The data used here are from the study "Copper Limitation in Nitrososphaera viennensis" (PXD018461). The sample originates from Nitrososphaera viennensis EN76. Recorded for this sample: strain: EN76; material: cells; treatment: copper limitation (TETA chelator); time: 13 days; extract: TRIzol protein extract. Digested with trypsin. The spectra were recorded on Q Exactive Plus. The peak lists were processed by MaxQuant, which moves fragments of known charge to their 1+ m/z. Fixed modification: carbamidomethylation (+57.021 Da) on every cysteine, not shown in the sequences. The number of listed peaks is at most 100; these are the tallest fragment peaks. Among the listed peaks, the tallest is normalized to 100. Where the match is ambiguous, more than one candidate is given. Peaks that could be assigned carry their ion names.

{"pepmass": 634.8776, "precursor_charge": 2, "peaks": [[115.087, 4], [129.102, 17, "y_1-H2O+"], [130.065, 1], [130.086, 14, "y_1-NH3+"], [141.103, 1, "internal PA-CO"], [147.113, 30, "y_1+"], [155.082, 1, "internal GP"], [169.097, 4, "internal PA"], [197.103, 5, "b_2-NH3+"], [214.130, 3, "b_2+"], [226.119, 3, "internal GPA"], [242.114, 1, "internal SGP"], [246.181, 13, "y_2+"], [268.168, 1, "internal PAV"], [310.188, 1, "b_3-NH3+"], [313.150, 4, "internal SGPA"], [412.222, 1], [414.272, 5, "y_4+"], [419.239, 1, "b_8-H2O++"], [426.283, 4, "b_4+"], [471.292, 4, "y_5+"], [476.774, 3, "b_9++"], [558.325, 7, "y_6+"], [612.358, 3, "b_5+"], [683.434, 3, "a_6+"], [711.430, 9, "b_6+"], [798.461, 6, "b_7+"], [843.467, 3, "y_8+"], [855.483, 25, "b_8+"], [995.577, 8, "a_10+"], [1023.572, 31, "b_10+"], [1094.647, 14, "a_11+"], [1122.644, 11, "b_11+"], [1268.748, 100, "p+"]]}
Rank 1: GRIVWVSGPAVK
ID confidence: 99%
Modified residues: none | Monoisotopic mass: 1267.7401 Da | Precursor error: +0.4 ppm | Bonds covered: 9 of 11 | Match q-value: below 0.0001 | Protein match: A-type ATP synthase subunit A (atpA, A0A060HN08) | Residues: 5-16 | Organism: Nitrososphaera viennensis | Precursor neutral mass: 1267.741 Da | Order taken from the database: G1-R2, I3-V4